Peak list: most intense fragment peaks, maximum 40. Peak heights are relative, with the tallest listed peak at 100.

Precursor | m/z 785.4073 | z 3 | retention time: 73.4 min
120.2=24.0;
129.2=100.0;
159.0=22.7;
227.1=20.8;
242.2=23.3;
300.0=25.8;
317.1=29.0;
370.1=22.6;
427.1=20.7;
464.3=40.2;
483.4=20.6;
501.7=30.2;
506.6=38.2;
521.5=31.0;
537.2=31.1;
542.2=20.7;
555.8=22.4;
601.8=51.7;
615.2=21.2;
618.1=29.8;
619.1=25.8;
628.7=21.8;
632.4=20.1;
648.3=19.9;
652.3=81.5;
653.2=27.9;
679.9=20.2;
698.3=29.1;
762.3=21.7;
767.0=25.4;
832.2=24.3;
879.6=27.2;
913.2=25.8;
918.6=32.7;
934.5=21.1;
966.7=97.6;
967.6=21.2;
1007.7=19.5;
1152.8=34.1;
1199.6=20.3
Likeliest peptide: LKPEEYQGGVTSVSNLGMFGIK
Probability: 90%
Mods: none
Molecular formula: C105H168N26O33S
Monoisotopic mass: 2353.1988 Da
Error: +0.5 ppm
Intensity explained: 47%
Bonds covered: 8 of 21
Precursor neutral mass: 2353.200 Da
Order not shown by the fragments: L1-K2, P3-G9, V10-T11, S12-V13, N15-L16, G17-M18, G20-K22
Fragment ions: y3 +GIK 317.1; y4 +F 464.3; y6 +GM 652.3; y8 +NL 879.6; y9 +S 966.7; y11 +SV 1152.8; b2 +LK 242.2; b9^2 501.7; b11^2 +VT 601.8; y1-18 129.2; imm F 120.2; y6+i 653.2; y9+i 967.6

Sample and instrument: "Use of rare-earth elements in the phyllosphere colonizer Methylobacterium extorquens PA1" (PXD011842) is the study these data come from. The sample was taken from Methylorubrum extorquens PA1. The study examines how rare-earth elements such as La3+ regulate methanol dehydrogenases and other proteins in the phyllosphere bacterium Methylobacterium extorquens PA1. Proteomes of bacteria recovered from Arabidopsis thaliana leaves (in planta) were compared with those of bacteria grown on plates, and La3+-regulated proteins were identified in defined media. Recorded for this sample: strain: PA1; material: bacterial cells; setting: in planta (Arabidopsis thaliana phyllosphere). Proteins were cut into peptides with trypsin. Recorded with HCD fragmentation (instrument: Orbitrap Fusion). Fragment m/z values are accurate only to about 0.5.